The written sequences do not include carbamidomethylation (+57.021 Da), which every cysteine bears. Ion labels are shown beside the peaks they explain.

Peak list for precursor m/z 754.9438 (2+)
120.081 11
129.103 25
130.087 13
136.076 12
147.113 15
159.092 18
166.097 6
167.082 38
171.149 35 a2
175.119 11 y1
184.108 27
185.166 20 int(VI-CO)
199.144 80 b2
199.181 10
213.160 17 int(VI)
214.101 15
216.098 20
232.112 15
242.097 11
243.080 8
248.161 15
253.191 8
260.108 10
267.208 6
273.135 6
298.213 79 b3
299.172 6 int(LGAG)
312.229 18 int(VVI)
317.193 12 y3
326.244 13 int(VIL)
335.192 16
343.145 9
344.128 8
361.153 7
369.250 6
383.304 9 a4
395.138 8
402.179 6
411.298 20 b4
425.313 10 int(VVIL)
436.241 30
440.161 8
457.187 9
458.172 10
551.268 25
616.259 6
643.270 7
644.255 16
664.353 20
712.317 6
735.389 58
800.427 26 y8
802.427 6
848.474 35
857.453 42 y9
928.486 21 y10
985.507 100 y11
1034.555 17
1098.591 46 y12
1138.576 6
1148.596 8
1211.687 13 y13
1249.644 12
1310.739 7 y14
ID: VVVILGAGPSGLEAAR, probability 99%
PTMs: none
Molecular formula: C67H117N19O20
Calculated monoisotopic mass: 1507.8722 Da
Explained intensity: 48%
Cleavages seen: 9 of 15
Precursor neutral mass: 1507.873 Da
Order taken from the database: P9-E13

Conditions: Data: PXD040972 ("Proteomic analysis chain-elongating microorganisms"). Protease for the digest: trypsin. Acquisition details: instrument Q Exactive, fragmentation HCD.